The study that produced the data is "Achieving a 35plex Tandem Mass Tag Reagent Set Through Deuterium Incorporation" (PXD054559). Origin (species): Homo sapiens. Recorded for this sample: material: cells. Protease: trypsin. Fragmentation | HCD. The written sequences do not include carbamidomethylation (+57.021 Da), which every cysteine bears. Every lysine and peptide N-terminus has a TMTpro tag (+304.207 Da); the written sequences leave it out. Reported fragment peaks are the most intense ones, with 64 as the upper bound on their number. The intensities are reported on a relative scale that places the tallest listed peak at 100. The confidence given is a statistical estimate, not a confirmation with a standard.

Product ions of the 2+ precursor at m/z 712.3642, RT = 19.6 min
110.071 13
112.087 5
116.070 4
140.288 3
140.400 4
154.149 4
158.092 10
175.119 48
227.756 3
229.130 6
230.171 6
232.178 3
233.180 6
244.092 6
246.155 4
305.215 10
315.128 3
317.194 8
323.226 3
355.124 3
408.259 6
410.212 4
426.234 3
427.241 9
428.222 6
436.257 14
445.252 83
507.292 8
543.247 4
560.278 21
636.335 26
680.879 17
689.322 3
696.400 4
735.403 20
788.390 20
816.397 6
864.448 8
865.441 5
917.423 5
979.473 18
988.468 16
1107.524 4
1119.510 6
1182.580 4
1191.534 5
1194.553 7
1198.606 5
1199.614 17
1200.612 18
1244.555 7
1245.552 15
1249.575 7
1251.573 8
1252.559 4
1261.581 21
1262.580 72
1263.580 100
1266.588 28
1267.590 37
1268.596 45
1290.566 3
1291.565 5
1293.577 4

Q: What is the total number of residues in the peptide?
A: Residues: 10.

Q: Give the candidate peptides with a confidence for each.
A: {"MAEVEDQAAR": "almost certain, 99%"}

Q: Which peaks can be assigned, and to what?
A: 112.09 = Imm-R-NH3; 158.09 = y1-NH3; 175.12 = y1; 229.13 = y2-NH3; 246.16 = y2; 305.22 = intact tag; 315.13 = int(DQA); 317.19 = y3; 408.26 = a1; 427.24 = y4-H2O; 428.22 = y4-NH3; 436.26 = b1; 445.25 = y4; 507.29 = b2; 543.25 = y5-NH3; 560.28 = y5; 636.34 = b3; 689.32 = y6; 735.40 = b4; 788.39 = y7; 864.45 = b5; 979.47 = b6; 988.47 = y9; 1107.52 = b7

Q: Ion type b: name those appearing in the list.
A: b1, b2, b3, b4, b5, b6 and b7.

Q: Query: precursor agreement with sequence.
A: The calculated m/z equals 712.3622; accordingly, the error equals +2.9 ppm.